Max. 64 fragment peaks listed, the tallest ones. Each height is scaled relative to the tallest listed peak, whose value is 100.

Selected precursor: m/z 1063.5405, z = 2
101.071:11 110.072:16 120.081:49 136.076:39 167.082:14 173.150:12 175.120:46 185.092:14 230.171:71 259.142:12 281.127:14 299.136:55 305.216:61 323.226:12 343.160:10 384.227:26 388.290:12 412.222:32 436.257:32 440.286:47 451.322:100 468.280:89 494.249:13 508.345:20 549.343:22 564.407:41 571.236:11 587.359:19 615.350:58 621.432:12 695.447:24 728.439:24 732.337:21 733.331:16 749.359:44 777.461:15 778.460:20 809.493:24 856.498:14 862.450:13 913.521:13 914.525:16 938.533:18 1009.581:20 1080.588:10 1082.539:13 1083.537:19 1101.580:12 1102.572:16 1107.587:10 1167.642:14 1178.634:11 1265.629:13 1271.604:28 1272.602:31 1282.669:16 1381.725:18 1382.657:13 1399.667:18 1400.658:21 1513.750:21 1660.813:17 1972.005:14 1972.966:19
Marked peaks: 175.120 -> y1+ +R, 494.249 -> y4+ +SMT, 749.359 -> y7+ +PSA, 862.450 -> y8+ +I, 1082.539 -> y10+ +GY, 468.280 -> b1+ +[TMTpro]-Y, 615.350 -> b2+ +F, 728.439 -> b3+ +L, 856.498 -> b4+ +Q, 913.521 -> b5+ +G, 1101.580 -> b7+ +MG, 259.142 -> y2-NH3+, 732.337 -> y7-NH3+, 440.286 -> a1+, 587.359 -> a2+, 101.071 -> immonium Q, 120.081 -> immonium F, 136.076 -> immonium Y, 305.216 -> cleaved tag
Potential peptides: {"[TMTpro]-YFLQGMGYIPSASMTR": "confident, 99%"}
Calculated mass: 2125.0661 Da
Backbone bonds with an ion: 11 of 15
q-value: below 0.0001
Neutral mass: 2125.066 Da
Order not shown by the fragments: P10-A12, S13-T15

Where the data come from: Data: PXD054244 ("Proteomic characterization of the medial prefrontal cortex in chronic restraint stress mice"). This sample is of Mus musculus origin. Experimental condition: material: medial prefrontal cortex. The proteins had been digested by trypsin. Measured on Orbitrap Fusion Lumos.